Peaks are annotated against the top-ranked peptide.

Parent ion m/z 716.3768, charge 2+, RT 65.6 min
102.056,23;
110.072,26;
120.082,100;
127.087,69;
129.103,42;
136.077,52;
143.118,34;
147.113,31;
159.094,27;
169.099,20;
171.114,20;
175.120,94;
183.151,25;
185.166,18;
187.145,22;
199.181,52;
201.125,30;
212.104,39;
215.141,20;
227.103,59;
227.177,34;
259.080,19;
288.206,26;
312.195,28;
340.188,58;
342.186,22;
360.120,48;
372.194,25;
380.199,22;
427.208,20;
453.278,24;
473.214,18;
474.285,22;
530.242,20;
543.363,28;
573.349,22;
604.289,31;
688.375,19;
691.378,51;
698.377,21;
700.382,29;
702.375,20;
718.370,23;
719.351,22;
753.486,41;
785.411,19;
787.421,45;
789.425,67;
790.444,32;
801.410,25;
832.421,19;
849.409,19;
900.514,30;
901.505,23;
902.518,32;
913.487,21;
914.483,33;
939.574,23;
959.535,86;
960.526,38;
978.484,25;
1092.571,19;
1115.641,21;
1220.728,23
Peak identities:
* 175.120 = y1
* 288.206 = y2
* 474.285 = y3
* 573.349 = y4
* 688.375 = y5
* 789.425 = y6
* 902.518 = y7
* 959.535 = y8
* 360.120 = b3
* 473.214 = b4
* 159.094 = imm W
Best candidate: (-17.03)-QM(+15.99)TLGITDVWLR
Probability correct: 0.99
Mods: cyclisation to pyroglutamate on the N-terminus and oxidation on M2
Theoretical neutral mass: 1430.7228 Da
Bonds covered: 9 of 11
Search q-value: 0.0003
Species: Homo sapiens

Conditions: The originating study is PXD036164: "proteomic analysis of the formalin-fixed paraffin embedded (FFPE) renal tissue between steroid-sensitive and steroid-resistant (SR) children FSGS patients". Organism: Homo sapiens. For digestion, trypsin was used. The instrument was Q Exactive HF, and the fragmentation method was HCD.